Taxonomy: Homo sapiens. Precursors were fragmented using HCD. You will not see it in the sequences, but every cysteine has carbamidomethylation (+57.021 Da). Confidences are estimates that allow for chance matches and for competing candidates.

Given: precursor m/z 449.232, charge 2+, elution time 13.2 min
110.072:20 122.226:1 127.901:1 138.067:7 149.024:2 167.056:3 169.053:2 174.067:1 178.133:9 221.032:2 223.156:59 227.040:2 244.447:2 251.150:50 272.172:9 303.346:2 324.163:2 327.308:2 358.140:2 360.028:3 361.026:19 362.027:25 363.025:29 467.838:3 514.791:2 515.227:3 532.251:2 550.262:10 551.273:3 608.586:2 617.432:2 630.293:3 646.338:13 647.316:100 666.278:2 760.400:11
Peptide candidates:
  HLPYDRP, probability 95%
Mods: none
Calculated monoisotopic mass: 896.4505 Da
From protein: Apoptosis-inducing factor 3 (AIFM3, Q96NN9)
Location: 230-236
Protein's organism: Homo sapiens
Stretches of unproven order: Y4-D5, R6-P7
Peak annotations:
110.072	H immonium
223.156	a2
251.150	b2
272.172	y2
324.163	y5^2+
532.251	y4-18
550.262	y4
630.293	y5-17
647.316	y5
760.400	y6